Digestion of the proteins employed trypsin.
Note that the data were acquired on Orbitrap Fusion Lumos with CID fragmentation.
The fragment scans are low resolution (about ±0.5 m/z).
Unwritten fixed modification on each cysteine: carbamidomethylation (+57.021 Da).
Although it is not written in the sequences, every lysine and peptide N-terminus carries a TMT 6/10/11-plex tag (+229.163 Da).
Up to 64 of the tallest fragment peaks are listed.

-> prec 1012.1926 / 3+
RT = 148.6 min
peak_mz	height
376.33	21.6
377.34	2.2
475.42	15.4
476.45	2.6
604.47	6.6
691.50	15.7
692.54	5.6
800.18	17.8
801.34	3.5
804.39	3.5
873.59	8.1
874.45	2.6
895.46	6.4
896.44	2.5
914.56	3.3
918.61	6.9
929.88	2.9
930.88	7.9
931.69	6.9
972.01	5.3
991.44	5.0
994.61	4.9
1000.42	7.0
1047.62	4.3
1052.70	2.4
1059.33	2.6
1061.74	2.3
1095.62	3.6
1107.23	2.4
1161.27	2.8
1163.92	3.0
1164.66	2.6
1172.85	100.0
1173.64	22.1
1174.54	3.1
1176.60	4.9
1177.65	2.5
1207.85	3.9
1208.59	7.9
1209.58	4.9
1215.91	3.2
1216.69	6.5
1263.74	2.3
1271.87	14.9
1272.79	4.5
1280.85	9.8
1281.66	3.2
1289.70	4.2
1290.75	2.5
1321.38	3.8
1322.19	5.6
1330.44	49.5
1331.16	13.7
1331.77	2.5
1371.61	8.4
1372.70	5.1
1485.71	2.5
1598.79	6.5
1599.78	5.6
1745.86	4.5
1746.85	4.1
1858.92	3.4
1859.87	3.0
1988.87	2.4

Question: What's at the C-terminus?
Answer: K, lysine.

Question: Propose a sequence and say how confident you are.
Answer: SEGYNDLSLYNLFLEENISEVK
P(correct): 99%
Runners-up: none

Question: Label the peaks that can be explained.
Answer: y1 (376.33) | y1 iso1 (377.34) | y2 (475.42) | y2 iso1 (476.45) | y3 (604.47) | y4 (691.50) | y4 iso1 (692.54) | b12^2 (800.18) | b13^2 (873.59) | b6 (895.46) | b6 iso1 (896.44) | y6 (918.61) | b7-NH3 (991.44) | b15^2 (994.61) | y7 (1047.62) | y16-H2O^2 (1061.74) | b8 (1095.62) | b17-H2O^2 (1107.23) | b18^2 (1172.85) | y8 (1176.60) | y8 iso1 (1177.65) | b9 (1208.59) | b9 iso1 (1209.58) | b20-H2O^2 (1271.87) | b20^2 (1280.85) | y9 (1289.70) | y9 iso1 (1290.75) | b21-H2O^2 (1321.38) | b21^2 (1330.44) | b10 (1371.61) | b10 iso1 (1372.70) | b11 (1485.71) | b12 (1598.79) | b12 iso1 (1599.78) | b13 (1745.86) | b13 iso1 (1746.85) | b14 (1858.92) | b14 iso1 (1859.87)

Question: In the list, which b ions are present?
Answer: b6, b8, b9, b10, b11, b12, b13, b14, b15, b18, b20 and b21.

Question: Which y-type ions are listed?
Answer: y1, y2, y3, y4, y6, y7, y8 and y9.